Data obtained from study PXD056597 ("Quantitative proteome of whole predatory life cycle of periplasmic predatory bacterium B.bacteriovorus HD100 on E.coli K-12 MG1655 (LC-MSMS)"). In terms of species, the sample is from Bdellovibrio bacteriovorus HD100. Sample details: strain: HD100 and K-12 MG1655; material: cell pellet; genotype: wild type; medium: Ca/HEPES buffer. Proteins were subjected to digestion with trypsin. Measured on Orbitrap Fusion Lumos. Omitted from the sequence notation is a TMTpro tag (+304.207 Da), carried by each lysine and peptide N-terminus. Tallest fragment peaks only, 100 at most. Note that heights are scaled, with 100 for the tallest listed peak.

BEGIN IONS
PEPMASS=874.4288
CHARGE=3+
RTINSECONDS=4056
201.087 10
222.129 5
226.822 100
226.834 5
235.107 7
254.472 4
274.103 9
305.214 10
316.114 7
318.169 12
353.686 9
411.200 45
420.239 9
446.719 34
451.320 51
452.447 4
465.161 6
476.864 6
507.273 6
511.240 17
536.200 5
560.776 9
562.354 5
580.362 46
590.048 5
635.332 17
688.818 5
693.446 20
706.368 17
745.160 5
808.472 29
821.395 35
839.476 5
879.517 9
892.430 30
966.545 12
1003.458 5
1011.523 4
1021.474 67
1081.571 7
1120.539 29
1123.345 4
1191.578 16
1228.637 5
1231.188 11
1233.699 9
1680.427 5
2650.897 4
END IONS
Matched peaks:
mz,ion
451.320,y1 +K
580.362,y2 +E
693.446,y3 +L
808.472,y4 +D
879.517,y5 +A
966.545,y6 +S
1081.571,y7 +D
1228.637,y8 +F
420.239,b1 +D
507.273,b2 +S
635.332,b3 +Q
706.368,b4 +A
821.395,b5 +D
892.430,b6 +A
1021.474,b7 +E
1120.539,b8 +V
1191.578,b9 +A
562.354,y2-18
1003.458,b7-18
201.087,internal-AE
274.103,internal-ASD
316.114,internal-DAE
465.161,internal-SDFD
305.214,cleaved tag
ID: DSQADAEVASDFDSADLEK
Reliability: 99%
Other candidates: none
Formula: C98[13C]14H175N23[15N]4O44
Calculated monoisotopic mass: 2620.2637 Da
Matched intensity: 59%
Bonds covered: 17 of 18
From protein: LysM domain-containing protein (Bd0063, Q6MRL4)
Species: Bdellovibrio bacteriovorus
Precursor neutral mass: 2620.265 Da
Residues whose order the peaks leave open: S10-D11